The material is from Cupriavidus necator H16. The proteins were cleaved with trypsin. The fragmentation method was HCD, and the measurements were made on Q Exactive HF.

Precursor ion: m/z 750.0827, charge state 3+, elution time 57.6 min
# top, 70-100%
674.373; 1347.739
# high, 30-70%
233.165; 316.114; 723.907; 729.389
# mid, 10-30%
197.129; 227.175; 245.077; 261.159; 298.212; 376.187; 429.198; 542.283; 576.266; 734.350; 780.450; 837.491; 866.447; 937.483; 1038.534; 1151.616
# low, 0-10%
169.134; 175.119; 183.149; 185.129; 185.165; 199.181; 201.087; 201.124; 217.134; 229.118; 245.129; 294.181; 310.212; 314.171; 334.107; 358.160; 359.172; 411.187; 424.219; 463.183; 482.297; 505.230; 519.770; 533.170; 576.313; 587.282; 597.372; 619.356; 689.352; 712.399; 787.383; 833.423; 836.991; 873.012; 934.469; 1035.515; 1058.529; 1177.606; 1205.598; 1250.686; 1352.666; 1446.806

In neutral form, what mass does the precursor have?
The value is 2247.226 Da, the product of (m/z − 1.00728) and 3.

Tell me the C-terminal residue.
Arginine [R].

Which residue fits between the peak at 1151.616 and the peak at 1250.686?
The gap equals 99.070 and corresponds to valine (V), which has a residue mass of 99.068.

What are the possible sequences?
FLDEALIVPVLTAHPTEVQR
Reliability: 0.99

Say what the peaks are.
674.37: y12²⁺, 1347.74: y12, 233.17: a2, 729.39: y6, 316.11: int. DEA, 723.91: y13²⁺, 429.20: int. LDEA, 866.45: y7, 1038.53: y9, 261.16: b2, 376.19: b3, 780.45: y14²⁺, 245.08: int. DE, 937.48: y8, 1151.62: y10, 227.18: int. LI, 298.21: int. ALI, 197.13: int. VP, 837.49: y15²⁺ 13C, 576.27: b5, 1446.81: y13, 576.31: y10²⁺, 836.99: y15²⁺, 169.13: int. VP-CO, 619.36: int. PVLTAH, 310.21: int. IVP, 229.12: int. LD, 175.12: y1, 689.35: b6, 314.17: int. EAL, 1250.69: y11, 185.13: int. AL, 201.09: int. EA, 482.30: int. PVLTA, 201.12: int. LD-CO, 519.77: y9²⁺, 505.23: b4, 199.18: int. LI-CO, 358.16: int. LDE
Another precursor seems to contribute: GEM[+15.9949]LSFPFNSSTTVFYYNK (3+), giving 334.11: b3, 424.22: y3, 587.28: y4, 734.35: y5, 833.42: y6, 934.47: y7, 1035.52: y8